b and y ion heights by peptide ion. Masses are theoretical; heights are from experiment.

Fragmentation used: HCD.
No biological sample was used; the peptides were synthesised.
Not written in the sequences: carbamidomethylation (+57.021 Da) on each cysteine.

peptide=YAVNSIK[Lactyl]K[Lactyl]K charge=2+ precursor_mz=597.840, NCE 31
147.1128 120 y1
235.1077 999 b2
334.1761 67 b3
347.2289 254 y2
374.2342 32 y5++
431.2556 21 y6++
448.2191 29 b4
480.7899 23 y7++
516.3084 8 y8++
535.2511 20 b5
547.3450 312 y3
648.3351 20 b6
660.4291 133 y4
747.4611 309 y5
861.5040 689 y6
960.5724 372 y7
1031.6095 135 y8

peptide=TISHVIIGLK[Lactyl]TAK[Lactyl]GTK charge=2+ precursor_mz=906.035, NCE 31
147.1128 527 y1
215.1390 503 b2
248.1605 142 y2
302.1711 158 b3
305.1819 557 y3
439.2299 322 b4
505.2980 336 y4
538.2984 999 b5
576.3351 150 y5
618.3715 72 b11++
637.3900 38 y11++
651.3824 615 b6
755.4536 223 y13++
764.4665 249 b7
782.4589 19 b14++
821.4880 20 b8
877.4989 211 y7
934.5720 40 b9
990.5830 98 y8
1047.6045 908 y9
1134.6881 91 b10
1160.6885 513 y10
1235.7358 28 b11
1273.7726 558 y11
1372.8409 55 y12

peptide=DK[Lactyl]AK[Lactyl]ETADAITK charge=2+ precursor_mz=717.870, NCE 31
147.1128 394 y1
248.1605 404 y2
316.1503 999 b2
361.2445 119 y3
432.2816 220 y4
547.3086 308 y5
587.3035 221 b4
594.2932 24 b10++
618.3457 90 y6
660.3563 121 y11++
719.3934 282 y7
848.4360 397 y8
1003.4578 71 b8
1048.5521 489 y9
1119.5892 672 y10
1288.6267 13 b11

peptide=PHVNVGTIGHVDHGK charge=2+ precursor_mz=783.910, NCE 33
204.1343 56 y2
235.1190 999 b2
334.1874 188 b3
341.1932 218 y3
448.2303 116 b4
456.2201 96 y4
547.2987 106 b5
555.2885 114 y5
666.8546 52 y13++
692.3475 84 y6
735.3840 230 y14++
749.3689 163 y7
963.5007 55 y9
1012.5323 55 b10
1020.5221 342 y10
1111.6007 68 b11
1119.5906 94 y11
1233.6334 388 y12
1332.7019 317 y13

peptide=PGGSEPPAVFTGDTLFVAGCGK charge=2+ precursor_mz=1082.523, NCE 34
147.1128 131 y1
155.0815 165 b2
204.1343 359 y2
212.1030 335 b3
299.1350 272 b4
364.1649 407 y3
421.1864 593 y4
428.1776 550 b5
492.2235 848 y5
525.2303 153 b6
591.2919 283 y6
693.3203 268 b8
738.3604 314 y7
792.3887 246 b9
851.4444 131 y8
868.9374 999 y17++
952.4921 258 y9
1067.5190 108 y10
1124.5405 189 y11
1225.5881 182 y12
1372.6566 499 y13
1471.7250 195 y14
1639.8148 198 y16
1736.8677 421 y17